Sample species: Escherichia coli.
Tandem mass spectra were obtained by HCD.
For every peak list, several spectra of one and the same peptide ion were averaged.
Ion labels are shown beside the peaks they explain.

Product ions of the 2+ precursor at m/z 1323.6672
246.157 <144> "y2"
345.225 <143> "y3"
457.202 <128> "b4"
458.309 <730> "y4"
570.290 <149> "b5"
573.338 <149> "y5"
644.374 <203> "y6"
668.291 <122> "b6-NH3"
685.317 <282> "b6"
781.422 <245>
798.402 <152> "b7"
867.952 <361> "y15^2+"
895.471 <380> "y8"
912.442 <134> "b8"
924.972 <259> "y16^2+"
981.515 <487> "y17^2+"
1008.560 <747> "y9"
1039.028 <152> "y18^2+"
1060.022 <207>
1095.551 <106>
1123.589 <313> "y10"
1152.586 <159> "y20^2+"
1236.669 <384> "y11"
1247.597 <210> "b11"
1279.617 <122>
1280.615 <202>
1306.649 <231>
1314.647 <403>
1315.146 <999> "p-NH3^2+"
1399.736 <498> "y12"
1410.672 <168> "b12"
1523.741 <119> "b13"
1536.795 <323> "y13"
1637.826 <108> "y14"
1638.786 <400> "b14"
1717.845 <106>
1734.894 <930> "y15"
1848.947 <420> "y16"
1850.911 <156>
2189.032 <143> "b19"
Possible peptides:
1. VNENLDINPTHYLDINHADIVAR - 0.99
Modifications: none
Elemental formula: C115H180N34O38
Theoretical neutral mass: 2645.3198 Da
Bonds covered: 18 of 22
Protein: Nucleoid-associated protein YejK (yejK, P33920)
Position in protein: 129-151
Taxon: Escherichia coli
Residues the ladder does not order: V1-E3, N16-H17, A22-R23